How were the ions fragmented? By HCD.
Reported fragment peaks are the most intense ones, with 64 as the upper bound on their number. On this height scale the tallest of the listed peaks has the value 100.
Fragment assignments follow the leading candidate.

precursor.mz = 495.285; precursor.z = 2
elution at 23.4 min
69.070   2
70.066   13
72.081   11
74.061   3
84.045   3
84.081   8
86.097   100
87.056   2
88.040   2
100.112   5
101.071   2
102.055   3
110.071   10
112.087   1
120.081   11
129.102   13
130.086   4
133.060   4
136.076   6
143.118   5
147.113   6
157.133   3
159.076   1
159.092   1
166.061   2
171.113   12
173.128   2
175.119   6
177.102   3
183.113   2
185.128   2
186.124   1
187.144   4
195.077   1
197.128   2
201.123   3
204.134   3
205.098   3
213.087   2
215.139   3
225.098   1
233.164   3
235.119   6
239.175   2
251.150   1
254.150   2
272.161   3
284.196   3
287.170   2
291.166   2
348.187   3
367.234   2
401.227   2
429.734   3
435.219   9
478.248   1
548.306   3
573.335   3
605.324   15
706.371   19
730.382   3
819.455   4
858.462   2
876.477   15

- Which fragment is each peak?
  y1 at 147.113, y2 at 204.134, y3 at 291.166, y4 at 348.187, y5 at 435.219, y6 at 548.306, y7 at 605.324, y8 at 706.371, y9 at 819.455, y10 at 876.477, b2 at 171.113, b3 at 284.196, y1-H2O at 129.102, y1-NH3 at 130.086, y2-H2O at 186.124, y9-H2O(2+) at 401.227, y10-H2O at 858.462, y10-H2O(2+) at 429.734, b4-H2O at 367.234, a2 at 143.118, internal TG at 159.076, internal IS-CO at 173.128, internal IS-H2O at 183.113, internal LT-CO at 187.144, internal LT-H2O at 197.128, internal IS at 201.123, internal LT at 215.139, internal GLT-H2O at 254.150, internal GLT at 272.161, T immonium at 74.061, K-NH3 immonium at 84.081, L/I immonium at 86.097

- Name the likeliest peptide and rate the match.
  {"IGLTGISGSGK": "almost certain, 99%"}

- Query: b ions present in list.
  b2 and b3.